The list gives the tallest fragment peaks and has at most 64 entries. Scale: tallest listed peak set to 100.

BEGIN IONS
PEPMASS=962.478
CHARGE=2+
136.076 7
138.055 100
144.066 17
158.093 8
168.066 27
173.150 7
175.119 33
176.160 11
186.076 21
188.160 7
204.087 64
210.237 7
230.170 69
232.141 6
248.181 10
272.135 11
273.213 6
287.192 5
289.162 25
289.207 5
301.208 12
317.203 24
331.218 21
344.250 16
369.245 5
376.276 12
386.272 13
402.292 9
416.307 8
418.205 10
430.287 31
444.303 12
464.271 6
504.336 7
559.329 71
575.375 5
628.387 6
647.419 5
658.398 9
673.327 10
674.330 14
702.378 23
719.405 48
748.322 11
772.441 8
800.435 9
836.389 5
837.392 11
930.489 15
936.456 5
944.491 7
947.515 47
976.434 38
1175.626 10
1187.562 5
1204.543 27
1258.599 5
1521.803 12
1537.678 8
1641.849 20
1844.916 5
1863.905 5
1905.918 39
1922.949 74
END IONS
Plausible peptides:
#1 (+229.16)-RFADIDVENSEENR isolated at M+1 (high, 99%)
Modified residues: a TMT 6/10/11-plex tag on the N-terminus
Chemical formula: C77[13C]4H128N23[15N]O30
Measured neutral mass: 1922.941 Da (M+1 peak)
Stretches of unproven order: F2-D4, I5-D6, V7-E8, N9-E11
Annotation: [(158.093, "y1-NH3"), (175.119, "y1"), (230.170, "intact tag"), (272.135, "y2-NH3"), (289.162, "y2"), (386.272, "b1"), (418.205, "y3"), (702.378, "b4-NH3"), (719.405, "b4"), (748.322, "y6"), (930.489, "b6-NH3"), (947.515, "b6"), (976.434, "y8"), (1175.626, "b8"), (1204.543, "y10"), (1537.678, "y13"), (1922.949, "parent")]

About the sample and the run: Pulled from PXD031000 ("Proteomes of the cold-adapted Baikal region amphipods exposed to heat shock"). Whole animals (pooled for small species); reduction with TCEP, alkylation with IAA, trypsin digestion and TMT 10-plex labelling on SP3 beads; nano-UPLC C18 150-min gradient, chip-based ESI, Q Exactive HCD. Experimental condition: organism: Eulimnogammarus cyaneus; material: whole body; mixed conditions: heat shock (24.6 °C, 24 h), control 6 °C before and after exposition, pooled reference. Enzyme: trypsin. Note that the instrument was Q Exactive. Where isotope peaks gave a fragment's charge, it was converted to its singly charged m/z.